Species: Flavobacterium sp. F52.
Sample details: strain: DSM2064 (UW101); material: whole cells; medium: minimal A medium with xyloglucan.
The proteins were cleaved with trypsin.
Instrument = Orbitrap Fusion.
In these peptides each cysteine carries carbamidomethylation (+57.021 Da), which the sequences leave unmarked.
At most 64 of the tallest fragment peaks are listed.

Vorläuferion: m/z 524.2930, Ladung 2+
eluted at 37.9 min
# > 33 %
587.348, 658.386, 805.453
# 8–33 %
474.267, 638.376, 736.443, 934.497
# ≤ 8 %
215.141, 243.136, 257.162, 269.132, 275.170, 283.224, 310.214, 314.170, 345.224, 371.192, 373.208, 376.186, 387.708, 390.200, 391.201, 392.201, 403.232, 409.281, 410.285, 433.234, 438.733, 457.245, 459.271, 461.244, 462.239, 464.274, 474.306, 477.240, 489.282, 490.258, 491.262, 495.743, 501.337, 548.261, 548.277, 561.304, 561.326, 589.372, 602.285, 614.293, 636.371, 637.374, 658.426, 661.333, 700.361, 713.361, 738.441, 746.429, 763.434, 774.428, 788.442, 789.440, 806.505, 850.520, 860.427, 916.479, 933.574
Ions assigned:
| m/z | ion |
|---|---|
| 215.14 | a2 |
| 243.14 | b2 |
| 314.17 | internal ALE |
| 345.22 | y3 |
| 371.19 | internal ALEG |
| 390.20 | b3 |
| 403.23 | y7++ |
| 457.25 | y4-NH3 |
| 461.24 | b4 |
| 474.27 | y4 |
| 587.35 | y5 |
| 658.39 | y6 |
| 788.44 | y7-NH3 |
| 805.45 | y7 |
| 916.48 | y8-H2O |
| 934.50 | y8 |
Leading candidate: LEFALEGIR
Match confidence: 0.99
Next best: none close
Modifications: none | Chemical formula: C48H78N12O14 | Monoisotopic mass: 1046.5760 Da | Mass error: -4.4 ppm | Share of listed intensity explained: 64% | Cleavages seen: 6 of 8 | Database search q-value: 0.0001